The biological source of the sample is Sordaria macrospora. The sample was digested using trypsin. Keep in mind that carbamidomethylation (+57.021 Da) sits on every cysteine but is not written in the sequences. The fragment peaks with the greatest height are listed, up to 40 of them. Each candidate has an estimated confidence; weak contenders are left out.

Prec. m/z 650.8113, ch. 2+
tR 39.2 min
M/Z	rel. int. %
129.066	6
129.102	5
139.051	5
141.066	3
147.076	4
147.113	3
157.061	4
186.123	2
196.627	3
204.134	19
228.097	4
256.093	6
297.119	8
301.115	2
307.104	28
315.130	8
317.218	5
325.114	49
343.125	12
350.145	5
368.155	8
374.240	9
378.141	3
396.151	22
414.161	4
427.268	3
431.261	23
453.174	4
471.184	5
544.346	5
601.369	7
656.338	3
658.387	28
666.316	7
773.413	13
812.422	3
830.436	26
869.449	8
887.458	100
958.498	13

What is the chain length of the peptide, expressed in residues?
The peptide has 16 residues.

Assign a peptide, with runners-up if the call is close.
[Gln->pyro-Glu]-QGSSAGGDGGLGGLGK
Confidence in the match: firm, 99%

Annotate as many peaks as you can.
y1: 147.113
y2: 204.134
y3: 317.218
y4: 374.240
y5: 431.261
y6: 544.346
y7: 601.369
y8: 658.387
y9: 773.413
y10: 830.436
y11: 887.458
y12: 958.498
b3: 256.093
b4: 343.125
b5: 414.161
b6: 471.184
y1-H2O: 129.102
y2-H2O: 186.123
y10-H2O: 812.422
y11-H2O: 869.449
b4-H2O: 325.114
b5-H2O: 396.151
b6-H2O: 453.174
a2: 141.066
a3: 228.097
a4: 315.130
internal AG: 129.066
internal AGGD: 301.115